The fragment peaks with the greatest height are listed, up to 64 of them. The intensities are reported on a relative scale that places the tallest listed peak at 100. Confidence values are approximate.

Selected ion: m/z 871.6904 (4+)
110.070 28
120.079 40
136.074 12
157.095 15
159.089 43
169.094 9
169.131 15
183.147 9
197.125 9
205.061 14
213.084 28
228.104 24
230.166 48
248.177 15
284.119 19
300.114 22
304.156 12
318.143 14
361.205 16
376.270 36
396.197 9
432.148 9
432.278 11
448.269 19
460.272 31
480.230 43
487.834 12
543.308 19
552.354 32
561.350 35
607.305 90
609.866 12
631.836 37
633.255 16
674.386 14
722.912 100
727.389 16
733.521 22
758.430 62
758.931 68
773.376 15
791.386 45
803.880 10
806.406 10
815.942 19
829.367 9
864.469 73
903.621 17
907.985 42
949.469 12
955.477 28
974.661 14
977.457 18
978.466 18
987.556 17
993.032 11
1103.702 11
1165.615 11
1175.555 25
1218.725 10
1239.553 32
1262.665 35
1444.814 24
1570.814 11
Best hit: [+229.1629]-MVM[+15.9949]PSWFDLM[+15.9949]GLSPDAPEDEAGIK[+229.1629]K[+229.1629] - 99%
PTMs: a TMT 6/10/11-plex tag on the N-terminus, oxidation on M3, oxidation on M10, a TMT 6/10/11-plex tag on K24 and a TMT 6/10/11-plex tag on K25
Error: -12.0 ppm
Explained intensity: 74%
Bonds covered: 19 of 24
Protein: Acyl-protein thioesterase 2 (Lypla2, Q9WTL7)
Position in protein: 70-94
Taxon: Mus musculus
Order not shown by the fragments: P4-S5, F7-D8, L9-M10, G11-L12, G22-I23
Ions assigned: 120.079 Imm-F; 159.089 Imm-W; 169.094 internal AP; 205.061 internal M[+15.9949]G; 213.084 internal PD; 230.166 cleaved tag; 284.119 internal PDA; 300.114 internal SPD; 318.143 internal LM[+15.9949]G; 361.205 b1+; 376.270 y1+; 432.278 a2+; 460.272 b2+; 487.834 y5++; 543.308 b3-CH4SO+; 552.354 y6++; 607.305 b3+; 609.866 y7++; 633.255 internal PSWFD; 674.386 y8++; 722.912 y9++; 727.389 b5-CH4SO+; 733.521 y2+; 758.430 y10++; 758.931 y10++ M+1; 773.376 b5-H2O+; 791.386 b5+; 815.942 y11++; 864.469 y12++; 903.621 y4+; 907.985 y13++; 949.469 a6+; 974.661 y5+; 977.457 b6+; 978.466 b6+ M+1; 993.032 y15++; 1103.702 y6+; 1175.555 b8-CH4SO+; 1218.725 y7+; 1239.553 b8+; 1444.814 y9+

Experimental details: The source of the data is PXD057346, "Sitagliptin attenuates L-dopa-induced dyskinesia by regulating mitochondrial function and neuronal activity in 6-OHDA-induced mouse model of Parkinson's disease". Taxon: Mus musculus. Experimental condition: run type: fraction series; material: striatum; mixed conditions: vehicle + L-dopa and sitagliptin + L-dopa; fraction: fraction 07. Digest: trypsin. Which instrument and fragmentation? Orbitrap Exploris 240 and HCD.